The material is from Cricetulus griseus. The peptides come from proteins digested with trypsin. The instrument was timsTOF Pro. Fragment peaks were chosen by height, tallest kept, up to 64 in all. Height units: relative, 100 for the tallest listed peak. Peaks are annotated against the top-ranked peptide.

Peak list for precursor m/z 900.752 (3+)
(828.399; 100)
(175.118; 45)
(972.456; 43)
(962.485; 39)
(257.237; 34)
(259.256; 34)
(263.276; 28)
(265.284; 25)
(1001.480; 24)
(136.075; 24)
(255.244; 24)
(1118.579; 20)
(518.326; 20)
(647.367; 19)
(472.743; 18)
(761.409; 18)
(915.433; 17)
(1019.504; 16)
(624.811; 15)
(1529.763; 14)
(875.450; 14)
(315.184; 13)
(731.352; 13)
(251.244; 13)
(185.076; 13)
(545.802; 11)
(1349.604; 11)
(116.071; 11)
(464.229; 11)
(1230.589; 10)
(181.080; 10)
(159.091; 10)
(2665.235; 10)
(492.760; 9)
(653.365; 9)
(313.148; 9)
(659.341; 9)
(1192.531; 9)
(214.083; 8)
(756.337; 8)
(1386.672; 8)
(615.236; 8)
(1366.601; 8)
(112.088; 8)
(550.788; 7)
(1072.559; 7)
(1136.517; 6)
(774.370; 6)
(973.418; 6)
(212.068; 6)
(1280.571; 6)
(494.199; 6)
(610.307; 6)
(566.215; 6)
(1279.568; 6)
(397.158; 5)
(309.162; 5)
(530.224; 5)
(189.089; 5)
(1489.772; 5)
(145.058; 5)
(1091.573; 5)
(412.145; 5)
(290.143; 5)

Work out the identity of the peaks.
175.12 is y1; 290.14 is y2; 731.35 is y6; 828.40 is y7; 915.43 is y8; 972.46 is y9; 1192.53 is y11; 1279.57 is y12; 1366.60 is y13; 518.33 is b3; 647.37 is b4; 761.41 is b5; 875.45 is b6; 962.49 is b7; 1019.50 is b8; 1118.58 is b9; 1001.48 is b8-H2O; 1230.59 is b10-NH3; 112.09 is imm. R-NH3; 136.08 is imm. Y; 159.09 is imm. W; 1280.57 is y12 isotope

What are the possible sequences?
(+304.21)-AAAENNSGVESSSGYGSPGPTWDR
Probability: 99%